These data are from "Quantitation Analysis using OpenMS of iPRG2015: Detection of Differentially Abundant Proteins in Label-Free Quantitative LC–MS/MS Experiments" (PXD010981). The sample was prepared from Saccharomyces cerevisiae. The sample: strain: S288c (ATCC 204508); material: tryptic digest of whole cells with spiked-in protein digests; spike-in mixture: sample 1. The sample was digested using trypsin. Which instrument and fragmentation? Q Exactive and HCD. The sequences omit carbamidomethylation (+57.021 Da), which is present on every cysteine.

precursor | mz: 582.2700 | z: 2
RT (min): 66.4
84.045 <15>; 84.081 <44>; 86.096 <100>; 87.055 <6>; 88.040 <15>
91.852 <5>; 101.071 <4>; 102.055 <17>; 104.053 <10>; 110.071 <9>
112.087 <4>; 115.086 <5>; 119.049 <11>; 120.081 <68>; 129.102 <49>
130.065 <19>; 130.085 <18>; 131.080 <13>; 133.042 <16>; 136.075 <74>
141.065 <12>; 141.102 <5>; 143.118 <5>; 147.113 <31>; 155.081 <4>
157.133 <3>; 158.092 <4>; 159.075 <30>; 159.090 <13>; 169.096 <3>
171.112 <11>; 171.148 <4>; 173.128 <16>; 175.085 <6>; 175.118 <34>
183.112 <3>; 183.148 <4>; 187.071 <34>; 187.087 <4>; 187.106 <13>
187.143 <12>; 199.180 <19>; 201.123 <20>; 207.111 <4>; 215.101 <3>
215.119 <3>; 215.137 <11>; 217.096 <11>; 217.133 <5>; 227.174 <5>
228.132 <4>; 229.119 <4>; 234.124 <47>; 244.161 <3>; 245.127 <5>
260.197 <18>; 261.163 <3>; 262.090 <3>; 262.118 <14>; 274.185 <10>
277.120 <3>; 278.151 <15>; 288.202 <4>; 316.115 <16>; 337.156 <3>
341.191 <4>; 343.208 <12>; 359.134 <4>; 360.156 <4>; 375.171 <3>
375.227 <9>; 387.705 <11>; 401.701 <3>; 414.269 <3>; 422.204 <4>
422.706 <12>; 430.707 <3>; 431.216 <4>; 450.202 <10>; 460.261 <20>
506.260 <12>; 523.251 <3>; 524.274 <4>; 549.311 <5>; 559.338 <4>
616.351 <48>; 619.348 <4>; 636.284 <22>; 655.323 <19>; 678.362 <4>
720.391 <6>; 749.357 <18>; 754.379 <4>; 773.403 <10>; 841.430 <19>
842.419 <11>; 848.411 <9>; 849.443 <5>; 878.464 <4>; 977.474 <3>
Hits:
#1 GEEVIWGDMK - confident
Elemental formula: C51H78N12O17S
Monoisotopic mass: 1162.5329 Da
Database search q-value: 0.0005
Protein: Phospholipid:diacylglycerol acyltransferase (LRO1, P40345)
Position in protein: 421-430
Peak identities: immonium E-H2O 84.045, immonium K-NH3 84.081, immonium L/I 86.096, immonium D 88.040, immonium E 102.055, immonium M 104.053, y1-H2O 129.102, y1-NH3 130.085, y1 147.113, a2 159.075, immonium W 159.090, b2 187.071, y2 278.151, b3 316.115, WGD internal 359.134, y3-H2O 375.171, y4 450.202, y5 636.284, y6 749.357, y8 977.474